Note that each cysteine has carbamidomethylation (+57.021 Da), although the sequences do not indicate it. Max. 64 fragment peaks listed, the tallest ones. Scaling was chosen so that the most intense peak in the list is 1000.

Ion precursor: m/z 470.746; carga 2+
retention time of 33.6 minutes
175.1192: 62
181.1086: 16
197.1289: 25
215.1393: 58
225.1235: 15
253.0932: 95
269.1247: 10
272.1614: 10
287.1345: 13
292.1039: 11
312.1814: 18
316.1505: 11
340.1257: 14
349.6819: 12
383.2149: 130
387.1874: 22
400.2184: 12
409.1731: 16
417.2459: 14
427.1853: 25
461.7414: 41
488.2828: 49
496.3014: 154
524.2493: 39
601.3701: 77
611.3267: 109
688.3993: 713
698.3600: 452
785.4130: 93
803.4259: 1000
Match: HDSLAIER, high, 98%
Modified residues: none
Share of listed intensity explained: 68%
Cleavages seen: 6 of 7
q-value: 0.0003
Source protein: Signal peptidase complex subunit 2 (SPCS2, Q15005)
Neutral mass: 939.477 Da
Stretches of unproven order: I6-E7
Peaks accounted for:
ion	m/z
y1	175.12
b2	253.09
internal-SLA	272.16
y2-NH3	287.13
internal-DSL	316.15
b3	340.13
internal-DSLA	387.19
y3-NH3	400.22
y3	417.25
precursor-H2O++	461.74
y4	488.28
b5	524.25
y5	601.37
y6	688.40
y7-H2O	785.41
y7	803.43

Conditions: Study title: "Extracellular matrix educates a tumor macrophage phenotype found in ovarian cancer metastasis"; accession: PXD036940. This sample is of Homo sapiens origin. Conditions of this sample: clinical group: ovarian cancer metastasis; extract: ECM enrichment, urea solubilization, trypsin digest. Digestion protease: trypsin. The instrument was Q Exactive.